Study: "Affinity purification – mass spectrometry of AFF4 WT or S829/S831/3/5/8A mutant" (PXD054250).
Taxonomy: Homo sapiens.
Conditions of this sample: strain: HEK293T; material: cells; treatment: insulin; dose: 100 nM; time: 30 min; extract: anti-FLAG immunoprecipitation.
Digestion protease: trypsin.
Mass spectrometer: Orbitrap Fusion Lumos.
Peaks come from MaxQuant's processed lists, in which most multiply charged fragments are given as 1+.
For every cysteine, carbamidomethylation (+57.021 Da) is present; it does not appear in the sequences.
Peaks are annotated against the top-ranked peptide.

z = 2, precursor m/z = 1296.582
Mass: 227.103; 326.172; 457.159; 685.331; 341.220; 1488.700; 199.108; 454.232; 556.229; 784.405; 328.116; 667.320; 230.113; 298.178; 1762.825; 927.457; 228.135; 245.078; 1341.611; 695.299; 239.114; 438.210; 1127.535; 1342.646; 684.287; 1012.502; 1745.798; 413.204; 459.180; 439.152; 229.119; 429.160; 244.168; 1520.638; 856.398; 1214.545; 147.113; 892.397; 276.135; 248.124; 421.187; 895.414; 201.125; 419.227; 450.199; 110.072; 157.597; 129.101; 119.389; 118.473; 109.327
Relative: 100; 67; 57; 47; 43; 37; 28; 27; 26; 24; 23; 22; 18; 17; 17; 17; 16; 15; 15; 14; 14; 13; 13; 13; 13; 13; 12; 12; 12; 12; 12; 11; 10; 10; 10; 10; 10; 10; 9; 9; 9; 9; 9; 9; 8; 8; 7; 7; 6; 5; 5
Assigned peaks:
ion	m/z
H immonium	110.07
y2-H2O	230.11
y2	248.12
int. PEV	326.17
b3	328.12
int. FSW	421.19
int. HTAQ	438.21
b4-H2O	439.15
int. PEVQ	454.23
b4	457.16
b5	556.23
y6-H2O	667.32
b6	684.29
y6	685.33
y7	784.41
y9	1012.50
y10	1127.54
b21-H2O++	1214.55
y13	1488.70
Best match: DDPEVQFSWFVDDVEVHTAQTQ (prob. 0.99)
Explained intensity: 48%
Observed mass: 2591.149 Da
Termini: one end was not made by the enzyme
Residues whose order the peaks leave open: D1-P3, F7-W9, F10-D12, V14-E15, H17-Q20, T21-Q22